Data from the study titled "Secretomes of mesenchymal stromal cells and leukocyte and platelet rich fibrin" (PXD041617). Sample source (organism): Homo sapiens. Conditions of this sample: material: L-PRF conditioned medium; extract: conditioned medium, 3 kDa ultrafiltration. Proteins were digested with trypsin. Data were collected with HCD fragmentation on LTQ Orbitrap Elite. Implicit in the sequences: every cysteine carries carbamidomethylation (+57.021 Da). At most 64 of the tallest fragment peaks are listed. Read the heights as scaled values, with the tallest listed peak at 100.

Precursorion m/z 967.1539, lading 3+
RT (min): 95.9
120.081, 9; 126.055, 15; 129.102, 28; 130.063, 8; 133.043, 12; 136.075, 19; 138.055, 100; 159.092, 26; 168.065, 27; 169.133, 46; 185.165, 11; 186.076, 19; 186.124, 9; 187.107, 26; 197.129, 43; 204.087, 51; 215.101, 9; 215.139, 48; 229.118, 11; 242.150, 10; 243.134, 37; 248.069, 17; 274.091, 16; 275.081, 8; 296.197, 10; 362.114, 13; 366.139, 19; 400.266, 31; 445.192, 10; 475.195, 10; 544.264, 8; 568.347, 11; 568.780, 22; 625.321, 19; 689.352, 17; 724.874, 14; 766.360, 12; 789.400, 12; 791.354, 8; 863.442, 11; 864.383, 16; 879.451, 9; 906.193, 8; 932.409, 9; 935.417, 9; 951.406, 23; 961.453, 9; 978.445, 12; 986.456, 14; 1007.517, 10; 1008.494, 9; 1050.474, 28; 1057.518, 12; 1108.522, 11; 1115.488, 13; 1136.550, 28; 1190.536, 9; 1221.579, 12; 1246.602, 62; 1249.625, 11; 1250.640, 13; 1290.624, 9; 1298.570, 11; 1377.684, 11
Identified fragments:
* 1136.55 = b9
* 568.78 = b9^2
* 625.32 = b10^2
* 689.35 = b11^2
* 724.87 = b12^2
* 766.36 = b6
* 1377.68 = b11
* 1249.63 = b10
* 1007.52 = b8
* 879.45 = b7
* 215.10 = y2-18
* 961.45 = prec-17^3
Match: KLHEEEIQELQAQIQEQHVQIDVD
How sure: high
Mods: none
Error: +1.4 ppm
Share of listed intensity explained: 14%
Cleavages seen: 7 of 23
Protein's organism: Homo sapiens
Specificity: one end was not made by the enzyme
Order taken from the database: K1-E6, Q13-D24